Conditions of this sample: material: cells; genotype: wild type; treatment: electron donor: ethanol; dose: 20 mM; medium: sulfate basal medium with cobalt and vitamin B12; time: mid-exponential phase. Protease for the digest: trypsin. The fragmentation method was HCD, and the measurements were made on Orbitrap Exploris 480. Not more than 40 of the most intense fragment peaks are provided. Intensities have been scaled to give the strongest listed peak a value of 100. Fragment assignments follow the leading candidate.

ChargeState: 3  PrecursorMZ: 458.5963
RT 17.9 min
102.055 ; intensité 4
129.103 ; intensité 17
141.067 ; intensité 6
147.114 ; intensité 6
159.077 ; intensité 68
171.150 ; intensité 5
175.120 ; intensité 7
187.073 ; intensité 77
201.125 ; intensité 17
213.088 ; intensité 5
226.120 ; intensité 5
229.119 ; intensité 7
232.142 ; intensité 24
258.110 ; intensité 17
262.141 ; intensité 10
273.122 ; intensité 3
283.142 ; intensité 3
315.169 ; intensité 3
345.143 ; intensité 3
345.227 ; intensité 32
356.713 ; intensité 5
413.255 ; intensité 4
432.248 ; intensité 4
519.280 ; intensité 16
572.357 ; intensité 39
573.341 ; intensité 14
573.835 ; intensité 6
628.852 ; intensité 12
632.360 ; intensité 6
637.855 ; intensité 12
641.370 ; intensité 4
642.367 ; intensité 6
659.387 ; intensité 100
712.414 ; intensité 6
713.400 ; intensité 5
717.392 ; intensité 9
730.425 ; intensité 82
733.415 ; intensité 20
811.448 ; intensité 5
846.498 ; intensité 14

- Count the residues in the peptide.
  Peptide length = 13 residues.

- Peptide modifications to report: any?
  The answer is no.

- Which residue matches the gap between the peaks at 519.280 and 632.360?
  A gap of 113.080 fits leucine or isoleucine (L/I), residue mass 113.084.

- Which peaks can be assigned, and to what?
    102.055 immonium E
  129.103 y1-H2O
  147.114 y1
  201.125 a2
  229.119 b2
  262.141 y2
  413.255 internal GNKL
  432.248 y4
  519.280 y5
  628.852 y12-H2O²⁺
  632.360 y6
  637.855 y12²⁺
  641.370 b6
  733.415 y7
  846.498 y8

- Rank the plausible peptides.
  VEGNKLTLSGIDK
Estimated confidence: 0.99
Likely interfering peptide: DAASNLIGR (2+, m/z 458.75): y1 175.120, b2 187.073, y2 232.142, b3 258.110, b4 345.143, y3 345.227, y5 572.357, y6 659.387, y7 730.425